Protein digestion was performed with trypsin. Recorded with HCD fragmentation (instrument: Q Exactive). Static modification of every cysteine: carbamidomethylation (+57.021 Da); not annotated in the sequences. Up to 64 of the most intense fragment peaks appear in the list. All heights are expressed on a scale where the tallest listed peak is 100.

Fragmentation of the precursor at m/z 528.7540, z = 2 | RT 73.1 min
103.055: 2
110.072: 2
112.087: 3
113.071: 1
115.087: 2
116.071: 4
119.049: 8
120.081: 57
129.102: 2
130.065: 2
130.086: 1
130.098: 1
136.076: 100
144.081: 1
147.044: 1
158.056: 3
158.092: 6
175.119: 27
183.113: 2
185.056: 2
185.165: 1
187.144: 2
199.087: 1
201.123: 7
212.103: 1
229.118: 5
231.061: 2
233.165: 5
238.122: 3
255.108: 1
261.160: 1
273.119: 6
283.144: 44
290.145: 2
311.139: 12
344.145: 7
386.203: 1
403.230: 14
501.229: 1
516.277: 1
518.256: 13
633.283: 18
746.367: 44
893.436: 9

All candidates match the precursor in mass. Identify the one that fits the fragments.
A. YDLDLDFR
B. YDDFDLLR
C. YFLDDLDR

Final answer: C, YFLDDLDR. How many b and y ions does each candidate match? 2 for A, 2 for B and 8 for C.

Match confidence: 99%
Ions assigned:
y1: 175.12
y2: 290.15
y3: 403.23
y4: 518.26
y5: 633.28
y6: 746.37
y7: 893.44
b2: 311.14
y1-NH3: 158.09
y2-NH3: 273.12
y3-NH3: 386.20
y4-NH3: 501.23
a2: 283.14
internal LD-CO: 201.12
internal LD: 229.12
internal DD: 231.06
internal FL-CO: 233.17
internal FL: 261.16
internal LDD: 344.15
imm(R-NH3): 112.09
imm(F): 120.08
imm(Y): 136.08